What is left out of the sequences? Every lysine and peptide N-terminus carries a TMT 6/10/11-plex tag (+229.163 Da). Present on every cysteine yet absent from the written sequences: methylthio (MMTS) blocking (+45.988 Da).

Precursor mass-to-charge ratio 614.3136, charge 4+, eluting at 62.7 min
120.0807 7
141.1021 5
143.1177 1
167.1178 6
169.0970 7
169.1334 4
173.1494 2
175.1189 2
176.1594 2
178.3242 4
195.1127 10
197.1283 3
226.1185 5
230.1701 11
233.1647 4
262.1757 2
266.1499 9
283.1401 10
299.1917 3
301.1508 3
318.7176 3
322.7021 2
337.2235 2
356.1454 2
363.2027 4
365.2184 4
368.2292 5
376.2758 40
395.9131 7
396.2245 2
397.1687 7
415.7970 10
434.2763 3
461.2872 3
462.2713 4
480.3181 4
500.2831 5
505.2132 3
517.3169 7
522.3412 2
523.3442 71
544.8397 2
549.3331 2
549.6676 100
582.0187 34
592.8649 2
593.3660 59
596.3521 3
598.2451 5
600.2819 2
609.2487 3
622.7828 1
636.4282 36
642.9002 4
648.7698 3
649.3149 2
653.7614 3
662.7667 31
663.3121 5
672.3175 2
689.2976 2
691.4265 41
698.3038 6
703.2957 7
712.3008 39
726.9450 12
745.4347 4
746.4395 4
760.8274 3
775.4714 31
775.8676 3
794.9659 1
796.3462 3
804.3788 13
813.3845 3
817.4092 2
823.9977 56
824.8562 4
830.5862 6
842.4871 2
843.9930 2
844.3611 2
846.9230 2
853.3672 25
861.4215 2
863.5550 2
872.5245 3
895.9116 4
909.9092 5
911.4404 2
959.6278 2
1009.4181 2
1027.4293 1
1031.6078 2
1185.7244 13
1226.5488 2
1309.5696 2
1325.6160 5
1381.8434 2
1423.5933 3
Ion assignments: 120.08 (imm F) | 226.12 (internal PAG) | 230.17 (cleaved tag) | 262.18 (y2++) | 283.14 (internal PAGG) | 318.72 (y3++) | 376.28 (y1) | 396.22 (internal PAGGI) | 397.17 (b1) | 505.21 (b6++) | 523.34 (y2) | 598.25 (b8++) | 609.25 (b3) | 636.43 (y3) | 653.76 (b9-H2O++) | 662.77 (b9++) | 663.31 (b10-H3PO4++) | 703.30 (b10-H2O++) | 712.30 (b10++) | 760.83 (b11++) | 775.87 (b13-H3PO4++) | 796.35 (b12++) | 804.38 (b14-H3PO4++) | 824.86 (b13++) | 844.36 (b14-H2O++) | 853.37 (b14++) | 863.56 (y6) | 909.91 (b15++) | 911.44 (b6-H3PO4) | 1009.42 (b6) | 1226.55 (b9-H3PO4) | 1325.62 (b10-H3PO4) | 1423.59 (b10)
Leading candidate: S(ph)PDREDGEEVPAGGILFK [almost certain]
Modified residues: phosphorylation on S1
Molecular formula: C99[13C]8H171N24[15N]2O37P
Explained intensity: 40%
Bond coverage: 13 of 17
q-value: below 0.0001
Source protein: Synemin (Synm, Q70IV5)
Residues: 1049-1066

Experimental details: The origin of the sample is Mus musculus. The sample: strain: C57BL/6J; material: quadriceps muscle; extract: TiO2 phosphopeptide enrichment (acetyl-lysine flow-through); sex: male; mixed groups: young, aged, aged + Corylin, pooled reference. Protease: trypsin. Instrument: Orbitrap Fusion Lumos.